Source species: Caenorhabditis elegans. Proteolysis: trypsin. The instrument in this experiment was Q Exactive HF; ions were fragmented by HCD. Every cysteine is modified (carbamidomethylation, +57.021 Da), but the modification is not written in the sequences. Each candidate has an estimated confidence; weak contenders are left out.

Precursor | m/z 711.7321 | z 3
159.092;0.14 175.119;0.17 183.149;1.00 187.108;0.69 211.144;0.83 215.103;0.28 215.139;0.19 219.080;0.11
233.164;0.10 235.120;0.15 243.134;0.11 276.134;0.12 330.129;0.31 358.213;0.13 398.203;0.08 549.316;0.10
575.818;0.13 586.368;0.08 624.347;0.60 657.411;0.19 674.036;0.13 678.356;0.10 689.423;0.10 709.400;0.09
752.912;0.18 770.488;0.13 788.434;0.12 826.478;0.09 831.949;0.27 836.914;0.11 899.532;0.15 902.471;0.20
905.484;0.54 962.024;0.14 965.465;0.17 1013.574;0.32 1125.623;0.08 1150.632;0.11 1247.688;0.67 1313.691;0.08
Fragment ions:
* 175.119 = y(1) +R
* 586.368 = y(5)
* 657.411 = y(6) +A
* 770.488 = y(7) +I
* 899.532 = y(8) +E
* 1013.574 = y(9) +N
* 1150.632 = y(10) +H
* 575.818 = y(10) 2+
* 1247.688 = y(11) +P
* 624.347 = y(11) 2+
* 709.400 = y(13) 2+ +GL
* 752.912 = y(14) 2+ +S
* 788.434 = y(15) 2+ +A
* 831.949 = y(16) 2+ +S
* 905.484 = y(17) 2+ +F
* 962.024 = y(18) 2+ +I
* 674.036 = y(19) 3+ +P
* 211.144 = b(2) +IP
* 183.149 = a(2)
* 215.139 = EI-CO internal
* 235.120 = PH internal
* 243.134 = EI internal
* 358.213 = PIF internal
Candidates:
* IPIFSASGLPHNEIAAQIVR (99%)
Mods: none
Formula: C97H157N27O27
Precursor error: +0.1 ppm
Matched intensity: 69%
From protein: V-type proton ATPase subunit B 1 (vha-12, Q19626)
Taxon: Caenorhabditis elegans